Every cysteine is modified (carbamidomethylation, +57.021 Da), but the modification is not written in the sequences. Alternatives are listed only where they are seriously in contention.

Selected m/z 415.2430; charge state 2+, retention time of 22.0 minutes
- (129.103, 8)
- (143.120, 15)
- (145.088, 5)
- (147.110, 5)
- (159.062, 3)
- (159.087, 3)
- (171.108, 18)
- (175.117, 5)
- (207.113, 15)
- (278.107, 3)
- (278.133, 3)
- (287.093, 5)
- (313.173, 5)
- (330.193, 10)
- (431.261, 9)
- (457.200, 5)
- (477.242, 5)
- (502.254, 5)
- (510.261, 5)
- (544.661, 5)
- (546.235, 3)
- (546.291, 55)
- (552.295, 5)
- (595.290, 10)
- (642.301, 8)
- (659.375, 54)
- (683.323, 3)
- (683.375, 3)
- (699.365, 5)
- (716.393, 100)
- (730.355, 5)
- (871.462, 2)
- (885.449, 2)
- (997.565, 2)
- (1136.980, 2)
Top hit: LGIDGNIK
Match probability: 98%
Mods: none; Theoretical neutral mass: 828.4705 Da; Explained intensity: 67%; Backbone bonds with an ion: 5 of 7; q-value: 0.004; From protein: Epidermis-specific secreted glycoprotein EP1 (LOC101497568, A0A1S2XGJ0); Protein's organism: Cicer arietinum; Observed mass: 828.471 Da
Peak identities: 129.103 is y1-H2O, 143.120 is a2, 147.110 is y1, 330.193 is y6++, 431.261 is y4, 546.291 is y5, 659.375 is y6, 683.375 is b7, 699.365 is y7-NH3, 716.393 is y7

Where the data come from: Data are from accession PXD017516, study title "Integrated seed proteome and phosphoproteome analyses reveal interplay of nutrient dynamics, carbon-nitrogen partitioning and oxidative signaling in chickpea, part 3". Organism(s): Cicer arietinum. Proteins were digested with trypsin. Instrument = TripleTOF 6600.